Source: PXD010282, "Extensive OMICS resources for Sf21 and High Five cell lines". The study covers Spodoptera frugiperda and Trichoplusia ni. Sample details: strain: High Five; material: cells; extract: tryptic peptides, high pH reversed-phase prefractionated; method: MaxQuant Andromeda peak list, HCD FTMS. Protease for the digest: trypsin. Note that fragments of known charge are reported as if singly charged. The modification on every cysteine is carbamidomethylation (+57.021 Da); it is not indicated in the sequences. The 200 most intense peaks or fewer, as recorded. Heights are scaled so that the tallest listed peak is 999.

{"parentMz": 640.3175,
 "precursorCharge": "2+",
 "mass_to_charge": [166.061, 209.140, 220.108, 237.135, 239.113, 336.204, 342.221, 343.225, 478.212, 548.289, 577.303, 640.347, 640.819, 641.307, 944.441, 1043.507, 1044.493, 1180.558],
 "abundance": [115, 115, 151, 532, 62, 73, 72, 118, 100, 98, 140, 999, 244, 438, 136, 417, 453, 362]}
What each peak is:
y4 478.212
y8 944.441
y9 +V 1043.507
y10 +H 1180.558
b2 +VH 237.135
b3 +V 336.204
a2 209.140
int TH 239.113
Rank 1: VHVDITHSEDK [fairly confident]
Mods: none
Elemental formula: C54H86N16O20
Monoisotopic mass: 1278.6204 Da
Mass error: +0.0 ppm
Explained intensity: 39%
Bonds covered: 4 of 10
Neutral mass: 1278.620 Da